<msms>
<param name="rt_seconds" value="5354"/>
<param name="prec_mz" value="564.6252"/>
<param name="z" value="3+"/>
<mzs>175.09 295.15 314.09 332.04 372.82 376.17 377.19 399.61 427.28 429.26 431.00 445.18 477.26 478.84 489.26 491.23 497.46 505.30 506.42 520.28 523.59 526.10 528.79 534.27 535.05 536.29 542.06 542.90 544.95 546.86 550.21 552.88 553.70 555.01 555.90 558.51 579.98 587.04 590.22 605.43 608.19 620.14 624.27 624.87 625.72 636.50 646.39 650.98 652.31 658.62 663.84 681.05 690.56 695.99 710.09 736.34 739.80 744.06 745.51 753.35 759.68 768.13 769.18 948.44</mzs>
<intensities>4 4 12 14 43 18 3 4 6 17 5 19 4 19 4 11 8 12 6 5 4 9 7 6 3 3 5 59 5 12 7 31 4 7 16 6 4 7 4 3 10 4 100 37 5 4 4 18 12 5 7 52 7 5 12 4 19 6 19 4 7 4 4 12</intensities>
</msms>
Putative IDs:
* DSELYQVLHAC(cam)K(tmt) (prob. 0.99)
Mods: carbamidomethylation on C11 and a TMT 6/10/11-plex tag on K12
Formula: C71[13C]4H119N18[15N]O23S
Calculated monoisotopic mass: 1690.8551 Da
Mass error: -0.8 ppm
Intensity explained: 53%
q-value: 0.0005
Protein's organism: Homo sapiens
Precursor neutral mass: 1690.854 Da
Ion assignments:
| m/z | ion |
|---|---|
| 376.17 | y1 |
| 536.29 | y2 |
| 372.82 | y4++ |
| 429.26 | y5++ |
| 478.84 | y6++ |
| 542.90 | y7++ |
| 624.27 | y8++ |
| 681.05 | y9++ |
| 745.51 | y10++ |
| 497.46 | y10+++ |
| 332.04 | b3 |
| 445.18 | b4 |
| 608.19 | b5 |
| 948.44 | b8 |
| 314.09 | b3-H2O |
| 175.09 | a2 |
| 377.19 | y1 iso1 |

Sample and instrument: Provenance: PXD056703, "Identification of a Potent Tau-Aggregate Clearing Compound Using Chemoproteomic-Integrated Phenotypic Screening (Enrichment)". Taxonomy: Homo sapiens. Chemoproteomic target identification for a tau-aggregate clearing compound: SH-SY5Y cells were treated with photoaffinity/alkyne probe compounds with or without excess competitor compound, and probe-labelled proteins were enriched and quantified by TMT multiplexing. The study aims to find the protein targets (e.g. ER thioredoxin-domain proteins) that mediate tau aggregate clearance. Recorded for this sample: strain: SH-SY5Y; material: cell lysate; extract: streptavidin enrichment of probe-labelled proteins. Digest: trypsin. Acquired on Orbitrap Fusion Lumos with CID. Expect fragment mass errors of up to 0.5 m/z.